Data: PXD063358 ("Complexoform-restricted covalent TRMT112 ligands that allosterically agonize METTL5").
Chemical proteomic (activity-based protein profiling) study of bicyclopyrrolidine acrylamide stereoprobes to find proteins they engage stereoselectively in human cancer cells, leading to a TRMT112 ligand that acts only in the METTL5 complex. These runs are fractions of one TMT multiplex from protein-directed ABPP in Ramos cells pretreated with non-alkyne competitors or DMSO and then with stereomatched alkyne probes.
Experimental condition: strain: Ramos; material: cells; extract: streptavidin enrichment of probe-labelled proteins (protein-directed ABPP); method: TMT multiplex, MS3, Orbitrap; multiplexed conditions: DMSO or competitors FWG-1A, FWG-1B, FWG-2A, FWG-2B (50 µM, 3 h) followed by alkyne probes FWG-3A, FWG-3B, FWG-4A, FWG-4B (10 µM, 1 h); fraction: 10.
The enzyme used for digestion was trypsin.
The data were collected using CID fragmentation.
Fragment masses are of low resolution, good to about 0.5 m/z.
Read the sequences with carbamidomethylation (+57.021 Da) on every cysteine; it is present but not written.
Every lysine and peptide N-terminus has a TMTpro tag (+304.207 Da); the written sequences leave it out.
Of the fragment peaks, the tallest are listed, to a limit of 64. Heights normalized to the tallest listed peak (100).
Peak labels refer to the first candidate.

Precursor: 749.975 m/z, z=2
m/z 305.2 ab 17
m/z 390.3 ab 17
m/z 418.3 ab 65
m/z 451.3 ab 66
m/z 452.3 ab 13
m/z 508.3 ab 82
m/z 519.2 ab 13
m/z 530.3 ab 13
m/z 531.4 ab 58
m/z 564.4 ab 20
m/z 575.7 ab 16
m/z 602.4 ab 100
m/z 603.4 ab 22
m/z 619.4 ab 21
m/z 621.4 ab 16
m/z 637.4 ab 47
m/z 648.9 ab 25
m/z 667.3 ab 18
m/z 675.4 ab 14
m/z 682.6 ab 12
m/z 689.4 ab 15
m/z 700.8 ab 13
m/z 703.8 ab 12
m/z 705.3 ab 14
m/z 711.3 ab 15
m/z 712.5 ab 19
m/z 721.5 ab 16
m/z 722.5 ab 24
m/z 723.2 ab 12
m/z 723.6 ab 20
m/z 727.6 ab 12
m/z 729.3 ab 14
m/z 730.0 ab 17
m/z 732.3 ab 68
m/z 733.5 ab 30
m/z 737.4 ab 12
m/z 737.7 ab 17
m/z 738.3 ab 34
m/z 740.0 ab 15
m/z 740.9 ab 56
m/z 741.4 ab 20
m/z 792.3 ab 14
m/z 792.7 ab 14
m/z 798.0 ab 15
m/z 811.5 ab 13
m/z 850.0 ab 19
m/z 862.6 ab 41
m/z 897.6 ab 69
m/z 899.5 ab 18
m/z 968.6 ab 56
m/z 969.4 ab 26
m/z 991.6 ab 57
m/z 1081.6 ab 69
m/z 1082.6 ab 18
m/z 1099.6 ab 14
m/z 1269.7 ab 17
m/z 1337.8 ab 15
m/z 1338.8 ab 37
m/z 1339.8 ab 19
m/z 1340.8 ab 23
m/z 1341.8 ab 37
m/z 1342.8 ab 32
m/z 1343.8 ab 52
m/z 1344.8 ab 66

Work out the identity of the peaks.
451.3 -> y1 +K, 508.3 -> y2 +G, 637.4 -> y3 +E, 897.6 -> y5 +FL, 968.6 -> y6 +A, 1081.6 -> y7 +L, 418.3 -> b1 +L, 531.4 -> b2 +L, 602.4 -> b3 +A, 862.6 -> b5 +FL, 991.6 -> b6 +E, 619.4 -> y3-H2O, 390.3 -> a1, 721.5 -> a4, 740.9 -> parent-H2O++, 452.3 -> y1 isotope, 603.4 -> b3 isotope, 969.4 -> y6 isotope, 1082.6 -> y7 isotope

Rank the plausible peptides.
1. LLAFLEGK: 0.99